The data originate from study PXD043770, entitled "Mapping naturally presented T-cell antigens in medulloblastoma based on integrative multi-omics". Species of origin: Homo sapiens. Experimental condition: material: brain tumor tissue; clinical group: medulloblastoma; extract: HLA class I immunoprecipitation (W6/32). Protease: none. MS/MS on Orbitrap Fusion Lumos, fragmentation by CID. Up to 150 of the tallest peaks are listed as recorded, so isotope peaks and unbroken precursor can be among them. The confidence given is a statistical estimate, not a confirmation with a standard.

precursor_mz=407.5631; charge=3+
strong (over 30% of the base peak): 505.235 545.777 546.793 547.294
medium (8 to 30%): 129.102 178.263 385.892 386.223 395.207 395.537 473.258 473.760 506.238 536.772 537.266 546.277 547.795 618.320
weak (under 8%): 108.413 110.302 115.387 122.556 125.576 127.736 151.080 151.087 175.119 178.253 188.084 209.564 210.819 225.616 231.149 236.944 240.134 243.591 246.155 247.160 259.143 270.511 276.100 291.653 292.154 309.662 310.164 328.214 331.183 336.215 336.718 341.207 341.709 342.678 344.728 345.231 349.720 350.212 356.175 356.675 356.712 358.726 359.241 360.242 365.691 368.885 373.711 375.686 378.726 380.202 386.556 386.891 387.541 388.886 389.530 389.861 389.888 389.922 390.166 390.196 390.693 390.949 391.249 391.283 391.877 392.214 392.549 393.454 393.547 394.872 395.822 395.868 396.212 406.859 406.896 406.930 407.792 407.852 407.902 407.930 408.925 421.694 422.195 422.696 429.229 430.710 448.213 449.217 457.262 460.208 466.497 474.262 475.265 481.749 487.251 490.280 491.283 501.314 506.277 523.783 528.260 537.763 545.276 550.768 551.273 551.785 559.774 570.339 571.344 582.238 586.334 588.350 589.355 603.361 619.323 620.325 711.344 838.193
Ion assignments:
m/z 175.119: y1
m/z 259.143: b2-17
m/z 309.662: y6^2
m/z 310.164: y6^2+i
m/z 349.720: b6-18^2
m/z 350.212: b6-17^2
m/z 358.726: b6^2
m/z 373.711: y7^2
m/z 378.726: b7-17^2
m/z 429.229: y8-17^2
m/z 448.213: y4
m/z 449.217: y4+i
m/z 473.258: y9^2
m/z 473.760: y9^2+i
m/z 474.262: y9^2+2i
m/z 475.265: int. FAQK
m/z 505.235: y5
m/z 506.238: y5+i
m/z 523.783: b10^2
m/z 546.793: y10^2
m/z 547.294: y10^2+i
m/z 547.795: y10^2+2i
m/z 586.334: b5-17
m/z 603.361: b5
m/z 618.320: y6
m/z 619.323: y6+i
m/z 620.325: y6+2i
Assignment: KFAQKIGGSER [99%]
Mods: none
Monoisotopic mass: 1219.6673 Da
Precursor mass error: +0.1 ppm
Source protein: Cysteine and glycine-rich protein 1 (CSRP1, P21291)
Residues: 108-118
Neutral mass: 1219.667 Da
Order not fixed by the main ion series: A3-Q4, G8-E10